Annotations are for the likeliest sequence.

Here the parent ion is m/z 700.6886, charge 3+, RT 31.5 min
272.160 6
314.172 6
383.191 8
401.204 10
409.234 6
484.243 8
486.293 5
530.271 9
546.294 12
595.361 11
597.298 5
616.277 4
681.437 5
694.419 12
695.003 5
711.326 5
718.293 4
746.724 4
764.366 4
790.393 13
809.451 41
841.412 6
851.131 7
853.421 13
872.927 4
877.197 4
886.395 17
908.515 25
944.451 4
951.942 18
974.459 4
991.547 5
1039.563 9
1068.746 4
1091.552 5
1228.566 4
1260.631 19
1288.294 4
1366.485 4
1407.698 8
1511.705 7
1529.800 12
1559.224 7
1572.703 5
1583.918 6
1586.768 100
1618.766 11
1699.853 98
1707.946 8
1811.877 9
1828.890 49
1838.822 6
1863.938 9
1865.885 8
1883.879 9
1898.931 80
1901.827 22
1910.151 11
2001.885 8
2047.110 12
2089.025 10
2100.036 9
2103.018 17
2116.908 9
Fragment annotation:
y8	1091.552
y13	1586.768
y14 +L	1699.853
y15 +E	1828.890
b3 +SLA	272.160
b4 +E	401.204
y14-H2O++	841.412
y15-NH3	1811.877
b4-H2O	383.191
p-NH3+++	695.003
p	2100.036
int. LAE	314.172
Proposed peptides:
* SLAELGGH[Oxidation]LDQQVEEFRR	weak, 40%
* other	weak, 60%
Neutral mass: 2099.044 Da

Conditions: Sample origin: Homo sapiens. The digestion used trypsin. MS instrument: maXis.